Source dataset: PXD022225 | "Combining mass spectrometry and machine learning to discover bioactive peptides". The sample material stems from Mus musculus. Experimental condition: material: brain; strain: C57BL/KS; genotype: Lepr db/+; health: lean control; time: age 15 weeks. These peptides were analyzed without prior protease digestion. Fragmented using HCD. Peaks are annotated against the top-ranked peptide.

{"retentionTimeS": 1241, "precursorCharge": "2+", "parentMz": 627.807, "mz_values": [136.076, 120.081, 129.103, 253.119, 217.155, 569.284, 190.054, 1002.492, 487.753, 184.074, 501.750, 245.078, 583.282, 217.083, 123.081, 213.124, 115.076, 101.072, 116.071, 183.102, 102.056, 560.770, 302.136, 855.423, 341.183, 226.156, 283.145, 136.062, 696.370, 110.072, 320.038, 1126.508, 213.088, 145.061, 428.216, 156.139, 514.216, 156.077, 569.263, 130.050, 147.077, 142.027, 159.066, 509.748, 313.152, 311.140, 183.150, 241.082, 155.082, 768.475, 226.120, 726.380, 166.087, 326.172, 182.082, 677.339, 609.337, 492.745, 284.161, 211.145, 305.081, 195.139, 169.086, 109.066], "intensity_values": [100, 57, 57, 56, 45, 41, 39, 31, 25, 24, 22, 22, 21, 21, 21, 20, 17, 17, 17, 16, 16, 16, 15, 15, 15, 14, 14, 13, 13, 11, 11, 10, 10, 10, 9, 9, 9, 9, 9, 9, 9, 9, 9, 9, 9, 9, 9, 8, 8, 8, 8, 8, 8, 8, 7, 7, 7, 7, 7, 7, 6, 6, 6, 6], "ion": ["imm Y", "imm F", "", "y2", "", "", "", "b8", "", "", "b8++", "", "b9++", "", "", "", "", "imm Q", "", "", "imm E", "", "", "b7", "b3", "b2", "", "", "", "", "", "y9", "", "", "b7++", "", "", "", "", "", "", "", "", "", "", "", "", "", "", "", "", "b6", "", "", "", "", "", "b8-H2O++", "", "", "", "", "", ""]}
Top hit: KPDKQEEFYA (prob. 99%)
PTMs: none; Chemical formula: C57H83N13O19; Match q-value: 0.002; Neutral mass: 1253.599 Da; Residues whose order the peaks leave open: K4-E6